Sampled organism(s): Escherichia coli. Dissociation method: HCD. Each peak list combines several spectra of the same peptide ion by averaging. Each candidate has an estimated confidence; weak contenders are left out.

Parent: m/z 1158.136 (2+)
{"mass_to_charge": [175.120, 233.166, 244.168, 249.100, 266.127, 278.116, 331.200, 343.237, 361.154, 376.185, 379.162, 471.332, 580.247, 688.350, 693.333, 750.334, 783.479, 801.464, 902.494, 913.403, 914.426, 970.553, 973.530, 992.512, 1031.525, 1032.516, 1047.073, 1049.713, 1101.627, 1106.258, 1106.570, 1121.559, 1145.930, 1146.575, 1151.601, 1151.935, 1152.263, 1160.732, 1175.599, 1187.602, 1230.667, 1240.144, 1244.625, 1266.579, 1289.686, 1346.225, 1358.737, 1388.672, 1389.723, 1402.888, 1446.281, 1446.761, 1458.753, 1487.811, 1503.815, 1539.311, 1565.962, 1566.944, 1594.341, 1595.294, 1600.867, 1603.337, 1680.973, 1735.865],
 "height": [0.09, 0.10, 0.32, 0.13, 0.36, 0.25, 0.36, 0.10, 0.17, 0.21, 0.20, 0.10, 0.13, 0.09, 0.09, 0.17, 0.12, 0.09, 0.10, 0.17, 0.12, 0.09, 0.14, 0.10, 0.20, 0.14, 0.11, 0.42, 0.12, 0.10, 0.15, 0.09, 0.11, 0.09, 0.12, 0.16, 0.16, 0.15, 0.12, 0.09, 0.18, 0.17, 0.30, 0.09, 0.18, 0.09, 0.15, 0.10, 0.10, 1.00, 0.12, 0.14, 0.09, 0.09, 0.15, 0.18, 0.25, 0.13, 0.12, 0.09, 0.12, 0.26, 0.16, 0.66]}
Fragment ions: y2 +PK 244.168, y3 +V 343.237, y4 +K 471.332, y10 1049.713, y13 +PQQ 1402.888, y14 +Y 1565.962, y14^2 783.479, y15 +D 1680.973, y18^2 +STA 970.553, b3 +FLD 376.185, b7 750.334, b8 +Y 913.403, b11 +PQQ 1266.579, y11-17 1160.732, a2 233.166, y14 iso1 1566.944
Call: FLDSTADYPQQPGVVLIKVPK
Certainty: high
Modifications: none | Calculated mass: 2314.2573 Da | Cleavages seen: 8 of 20 | Order not shown by the fragments: F1-D3, S4-A6, P9-Q11, P12-I17, P20-K21